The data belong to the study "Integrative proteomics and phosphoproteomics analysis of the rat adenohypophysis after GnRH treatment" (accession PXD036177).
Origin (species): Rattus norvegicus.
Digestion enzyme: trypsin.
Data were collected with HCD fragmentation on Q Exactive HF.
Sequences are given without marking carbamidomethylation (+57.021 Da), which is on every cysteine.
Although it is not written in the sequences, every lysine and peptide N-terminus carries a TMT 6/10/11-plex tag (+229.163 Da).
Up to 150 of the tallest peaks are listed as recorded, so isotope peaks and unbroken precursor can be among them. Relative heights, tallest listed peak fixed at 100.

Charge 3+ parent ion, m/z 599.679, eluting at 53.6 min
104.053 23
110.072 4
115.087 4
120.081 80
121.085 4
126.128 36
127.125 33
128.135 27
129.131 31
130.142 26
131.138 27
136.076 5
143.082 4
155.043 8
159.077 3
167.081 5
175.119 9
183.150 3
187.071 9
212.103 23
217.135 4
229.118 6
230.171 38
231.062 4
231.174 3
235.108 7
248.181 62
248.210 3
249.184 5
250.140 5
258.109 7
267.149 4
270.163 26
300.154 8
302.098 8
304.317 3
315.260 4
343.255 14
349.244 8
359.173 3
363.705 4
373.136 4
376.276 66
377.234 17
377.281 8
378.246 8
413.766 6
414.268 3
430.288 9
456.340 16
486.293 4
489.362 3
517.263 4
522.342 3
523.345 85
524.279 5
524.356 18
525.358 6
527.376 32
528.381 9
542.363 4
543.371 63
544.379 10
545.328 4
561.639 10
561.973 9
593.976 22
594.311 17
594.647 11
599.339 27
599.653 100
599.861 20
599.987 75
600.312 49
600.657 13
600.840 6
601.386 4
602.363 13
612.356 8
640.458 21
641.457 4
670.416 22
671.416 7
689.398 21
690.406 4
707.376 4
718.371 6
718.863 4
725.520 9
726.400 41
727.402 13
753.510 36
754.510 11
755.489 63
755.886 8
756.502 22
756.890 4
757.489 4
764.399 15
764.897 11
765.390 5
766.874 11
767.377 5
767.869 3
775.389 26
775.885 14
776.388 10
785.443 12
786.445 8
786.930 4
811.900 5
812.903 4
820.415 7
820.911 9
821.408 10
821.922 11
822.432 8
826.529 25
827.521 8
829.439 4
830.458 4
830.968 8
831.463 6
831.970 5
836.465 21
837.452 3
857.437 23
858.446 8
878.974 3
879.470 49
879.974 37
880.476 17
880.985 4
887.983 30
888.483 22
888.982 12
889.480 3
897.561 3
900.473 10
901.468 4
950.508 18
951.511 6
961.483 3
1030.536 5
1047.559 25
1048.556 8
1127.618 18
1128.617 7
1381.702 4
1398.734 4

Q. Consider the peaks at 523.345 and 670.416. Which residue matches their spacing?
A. The gap is 147.071, which matches phenylalanine (F), residue mass 147.068.

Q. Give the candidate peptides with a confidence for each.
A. LIALDAADDFFK, probability 0.99

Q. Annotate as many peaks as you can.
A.
mz,ion
376.276,y1
523.345,y2
670.416,y3
785.443,y4
900.473,y5
343.255,b1
456.340,b2
527.376,b3
640.458,b4
755.489,b5
826.529,b6
897.561,b7
1127.618,b9
315.260,a1
258.109,DAA internal
300.154,ALD internal
302.098,ADD internal
373.136,DAAD internal
120.081,imm(F)
230.171,tag ion
126.128,reporter ion
127.125,reporter ion
128.135,reporter ion
129.131,reporter ion
130.142,reporter ion
131.138,reporter ion
121.085,imm(F) M+1
231.174,tag ion M+1
377.281,y1 M+1
528.381,b3 M+1
641.457,b4 M+1
671.416,y3 M+1
786.445,y4 M+1
901.468,y5 M+1
1128.617,b9 M+1

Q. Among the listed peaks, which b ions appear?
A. b1, b2, b3, b4, b5, b6, b7 and b9.